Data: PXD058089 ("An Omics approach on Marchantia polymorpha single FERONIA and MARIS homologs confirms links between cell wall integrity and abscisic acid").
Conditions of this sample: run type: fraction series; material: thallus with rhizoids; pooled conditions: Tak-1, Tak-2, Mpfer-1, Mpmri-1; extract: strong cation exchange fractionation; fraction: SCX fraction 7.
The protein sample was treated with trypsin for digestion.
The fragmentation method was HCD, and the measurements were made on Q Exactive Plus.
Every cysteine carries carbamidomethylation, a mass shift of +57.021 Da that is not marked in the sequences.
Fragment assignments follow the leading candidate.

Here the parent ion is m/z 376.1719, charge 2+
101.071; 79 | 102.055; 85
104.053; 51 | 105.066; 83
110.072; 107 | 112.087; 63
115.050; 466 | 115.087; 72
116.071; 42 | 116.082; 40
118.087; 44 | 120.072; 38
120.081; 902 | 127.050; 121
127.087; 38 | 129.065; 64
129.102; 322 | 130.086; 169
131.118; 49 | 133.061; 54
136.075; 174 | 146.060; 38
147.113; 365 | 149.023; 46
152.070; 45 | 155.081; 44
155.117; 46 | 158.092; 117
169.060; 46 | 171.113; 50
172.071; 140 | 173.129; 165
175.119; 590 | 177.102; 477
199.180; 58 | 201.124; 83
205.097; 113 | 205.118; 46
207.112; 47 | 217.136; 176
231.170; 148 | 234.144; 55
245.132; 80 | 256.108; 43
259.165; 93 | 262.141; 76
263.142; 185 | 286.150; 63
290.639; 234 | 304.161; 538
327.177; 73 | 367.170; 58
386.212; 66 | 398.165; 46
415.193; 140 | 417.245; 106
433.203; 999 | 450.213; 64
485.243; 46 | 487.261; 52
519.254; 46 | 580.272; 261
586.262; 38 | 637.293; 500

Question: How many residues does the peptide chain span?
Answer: Number of residues: 7.

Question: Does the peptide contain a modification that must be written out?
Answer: No.

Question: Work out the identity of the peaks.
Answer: 102.055: immonium E, 112.087: immonium R-NH3, 115.050: b2, 120.081: immonium F, 158.092: y1-NH3, 172.071: b3, 175.119: y1, 177.102: internal GF-CO, 205.097: internal GF, 286.150: y2-H2O, 290.639: y4^2, 304.161: y2, 367.170: precursor-H2O^2, 415.193: y3-H2O, 433.203: y3, 580.272: y4, 637.293: y5

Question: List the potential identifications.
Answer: GGGFEER
Chance of being right: 98%

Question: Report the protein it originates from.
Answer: Uncharacterized protein (AXG93_517s1380, A0A176VJN6), residues 245 to 251.

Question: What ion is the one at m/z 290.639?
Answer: The ion y4^2 accounts for m/z 290.639: the last 4 residues (FEER), charge 2+.